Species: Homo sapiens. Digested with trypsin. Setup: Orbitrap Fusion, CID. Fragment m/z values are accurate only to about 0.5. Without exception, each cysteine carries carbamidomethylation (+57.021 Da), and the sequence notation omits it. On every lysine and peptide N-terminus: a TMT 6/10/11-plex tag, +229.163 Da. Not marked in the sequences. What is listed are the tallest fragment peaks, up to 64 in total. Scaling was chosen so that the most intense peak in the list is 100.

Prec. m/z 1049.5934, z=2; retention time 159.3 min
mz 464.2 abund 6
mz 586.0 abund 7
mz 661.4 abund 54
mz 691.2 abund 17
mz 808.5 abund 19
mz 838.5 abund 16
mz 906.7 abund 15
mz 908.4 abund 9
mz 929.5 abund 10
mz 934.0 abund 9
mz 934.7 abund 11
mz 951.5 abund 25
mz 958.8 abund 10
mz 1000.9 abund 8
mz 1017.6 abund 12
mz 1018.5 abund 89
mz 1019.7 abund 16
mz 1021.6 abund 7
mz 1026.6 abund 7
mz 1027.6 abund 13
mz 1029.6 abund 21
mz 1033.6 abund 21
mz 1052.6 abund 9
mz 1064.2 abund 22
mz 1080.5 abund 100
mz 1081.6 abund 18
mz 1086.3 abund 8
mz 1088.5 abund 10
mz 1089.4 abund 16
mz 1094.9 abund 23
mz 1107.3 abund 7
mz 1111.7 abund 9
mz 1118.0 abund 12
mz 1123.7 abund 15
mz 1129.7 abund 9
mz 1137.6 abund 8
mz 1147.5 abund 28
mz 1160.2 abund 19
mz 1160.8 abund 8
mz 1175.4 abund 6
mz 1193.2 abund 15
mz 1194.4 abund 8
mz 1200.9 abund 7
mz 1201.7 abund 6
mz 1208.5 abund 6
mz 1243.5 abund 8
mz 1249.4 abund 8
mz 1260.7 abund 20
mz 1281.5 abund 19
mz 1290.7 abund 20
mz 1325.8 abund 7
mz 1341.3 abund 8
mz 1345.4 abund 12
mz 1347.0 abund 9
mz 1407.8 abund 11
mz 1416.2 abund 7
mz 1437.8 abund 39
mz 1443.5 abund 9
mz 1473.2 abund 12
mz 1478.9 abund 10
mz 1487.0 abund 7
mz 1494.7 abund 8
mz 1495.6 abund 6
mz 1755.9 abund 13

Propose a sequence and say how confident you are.
ISSSSFIEPIFPTSK
Assignment confidence: 99%

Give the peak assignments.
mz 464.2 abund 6 ?
mz 586.0 abund 7 ?
mz 661.4 abund 54 y4
mz 691.2 abund 17 ?
mz 808.5 abund 19 y5
mz 838.5 abund 16 b6
mz 906.7 abund 15 ?
mz 908.4 abund 9 ?
mz 929.5 abund 10 ?
mz 934.0 abund 9 ?
mz 934.7 abund 11 ?
mz 951.5 abund 25 b7
mz 958.8 abund 10 ?
mz 1000.9 abund 8 ?
mz 1017.6 abund 12 ?
mz 1018.5 abund 89 y7
mz 1019.7 abund 16 y7 13C
mz 1021.6 abund 7 ?
mz 1026.6 abund 7 ?
mz 1027.6 abund 13 ?
mz 1029.6 abund 21 ?
mz 1033.6 abund 21 ?
mz 1052.6 abund 9 a8
mz 1064.2 abund 22 ?
mz 1080.5 abund 100 b8
mz 1081.6 abund 18 b8 13C
mz 1086.3 abund 8 ?
mz 1088.5 abund 10 ?
mz 1089.4 abund 16 ?
mz 1094.9 abund 23 ?
mz 1107.3 abund 7 ?
mz 1111.7 abund 9 ?
mz 1118.0 abund 12 ?
mz 1123.7 abund 15 ?
mz 1129.7 abund 9 ?
mz 1137.6 abund 8 ?
mz 1147.5 abund 28 y8
mz 1160.2 abund 19 ?
mz 1160.8 abund 8 ?
mz 1175.4 abund 6 ?
mz 1193.2 abund 15 ?
mz 1194.4 abund 8 ?
mz 1200.9 abund 7 ?
mz 1201.7 abund 6 ?
mz 1208.5 abund 6 ?
mz 1243.5 abund 8 ?
mz 1249.4 abund 8 ?
mz 1260.7 abund 20 y9
mz 1281.5 abund 19 ?
mz 1290.7 abund 20 b10
mz 1325.8 abund 7 ?
mz 1341.3 abund 8 ?
mz 1345.4 abund 12 ?
mz 1347.0 abund 9 ?
mz 1407.8 abund 11 y10
mz 1416.2 abund 7 ?
mz 1437.8 abund 39 b11
mz 1443.5 abund 9 ?
mz 1473.2 abund 12 ?
mz 1478.9 abund 10 ?
mz 1487.0 abund 7 ?
mz 1494.7 abund 8 y11
mz 1495.6 abund 6 y11 13C
mz 1755.9 abund 13 y14

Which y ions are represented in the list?
y4, y5, y7, y8, y9, y10, y11 and y14.

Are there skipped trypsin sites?
There are none.

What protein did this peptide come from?
Protein O-mannosyl-transferase TMTC3 (TMTC3, Q6ZXV5), residues 819 to 833.